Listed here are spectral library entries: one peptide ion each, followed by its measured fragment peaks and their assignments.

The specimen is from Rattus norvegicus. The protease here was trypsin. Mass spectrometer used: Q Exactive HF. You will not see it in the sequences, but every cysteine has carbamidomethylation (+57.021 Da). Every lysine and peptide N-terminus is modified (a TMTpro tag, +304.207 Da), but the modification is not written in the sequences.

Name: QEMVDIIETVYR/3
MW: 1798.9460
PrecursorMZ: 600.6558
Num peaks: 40
110.071 139
120.081 218
136.076 116 imm. Y
175.119 173 y1
187.144 179
201.123 129
215.139 132
243.134 91
268.166 113
284.124 114
305.214 150 cleaved tag
321.156 101 y2-NH3
367.161 109
390.304 120
418.299 999
433.273 166 b1
451.320 274
515.300 105
515.351 93
538.298 189 y4
548.374 274
562.315 550 b2
586.388 334
662.367 132
667.341 346 y5
693.356 317 b3
701.415 277
739.395 177
775.452 199
780.425 355 y6
784.452 112
785.455 147
803.465 129
871.514 125
893.509 111 y7
907.451 446 b5
921.500 152
931.505 94
932.508 216
1008.536 232 y8
Certainty: 0.99